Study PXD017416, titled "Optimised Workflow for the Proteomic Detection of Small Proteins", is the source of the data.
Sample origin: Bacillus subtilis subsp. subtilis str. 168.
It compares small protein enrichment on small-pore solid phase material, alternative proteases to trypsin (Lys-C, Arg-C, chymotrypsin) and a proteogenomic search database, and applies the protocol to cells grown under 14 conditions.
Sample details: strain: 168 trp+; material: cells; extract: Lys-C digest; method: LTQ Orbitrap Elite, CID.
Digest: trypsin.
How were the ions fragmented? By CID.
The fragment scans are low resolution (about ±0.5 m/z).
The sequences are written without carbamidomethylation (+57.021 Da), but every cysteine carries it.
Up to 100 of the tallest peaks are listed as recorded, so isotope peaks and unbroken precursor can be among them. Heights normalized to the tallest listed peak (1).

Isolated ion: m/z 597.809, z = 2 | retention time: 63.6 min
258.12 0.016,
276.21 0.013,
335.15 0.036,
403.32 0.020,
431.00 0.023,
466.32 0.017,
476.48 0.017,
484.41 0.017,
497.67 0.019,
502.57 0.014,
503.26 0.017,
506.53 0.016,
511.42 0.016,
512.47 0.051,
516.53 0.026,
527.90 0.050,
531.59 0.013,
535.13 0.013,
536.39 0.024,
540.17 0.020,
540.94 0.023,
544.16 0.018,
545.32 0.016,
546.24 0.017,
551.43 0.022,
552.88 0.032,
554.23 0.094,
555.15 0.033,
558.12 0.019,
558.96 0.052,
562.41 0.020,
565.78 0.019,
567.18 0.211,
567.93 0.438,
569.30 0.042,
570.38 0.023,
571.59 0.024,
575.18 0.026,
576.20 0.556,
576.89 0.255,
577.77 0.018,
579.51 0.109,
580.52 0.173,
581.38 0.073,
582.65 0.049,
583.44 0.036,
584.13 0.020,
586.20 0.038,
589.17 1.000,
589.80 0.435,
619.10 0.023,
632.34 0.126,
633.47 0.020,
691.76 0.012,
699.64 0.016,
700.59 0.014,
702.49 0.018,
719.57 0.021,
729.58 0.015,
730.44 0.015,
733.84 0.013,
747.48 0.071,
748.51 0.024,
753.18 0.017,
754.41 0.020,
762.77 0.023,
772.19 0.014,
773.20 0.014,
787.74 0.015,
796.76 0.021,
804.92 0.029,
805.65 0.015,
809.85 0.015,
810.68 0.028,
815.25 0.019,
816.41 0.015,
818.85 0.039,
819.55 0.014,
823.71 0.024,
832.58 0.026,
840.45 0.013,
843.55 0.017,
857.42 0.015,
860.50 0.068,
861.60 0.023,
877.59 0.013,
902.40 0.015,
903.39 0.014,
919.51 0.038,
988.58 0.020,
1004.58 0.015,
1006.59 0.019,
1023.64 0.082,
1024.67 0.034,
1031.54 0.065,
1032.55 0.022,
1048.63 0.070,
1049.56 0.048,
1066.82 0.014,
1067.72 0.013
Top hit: (carb)-QYLDRLSEK
Estimated probability: 0.85
Modified residues: carbamylation on the N-terminus
Elemental formula: C51H83N15O18
Protein match: Uncharacterized glycosyltransferase YwdF (ywdF, P39614)
Neutral mass: 1193.603 Da
Order not shown by the fragments: R5-L6
Identified fragments: y5 at 632.34, y6 at 747.48, y7 at 860.50, y8 at 1023.64, b2 at 335.15, b6 at 832.58, b7 at 919.51, b8 at 1048.63, b8-NH3 at 1031.54, precursor-H2O++ at 589.17, y5 isotope at 633.47, y6 isotope at 748.51, y7 isotope at 861.60, y8 isotope at 1024.67, b8-NH3 isotope at 1032.55, b8 isotope at 1049.56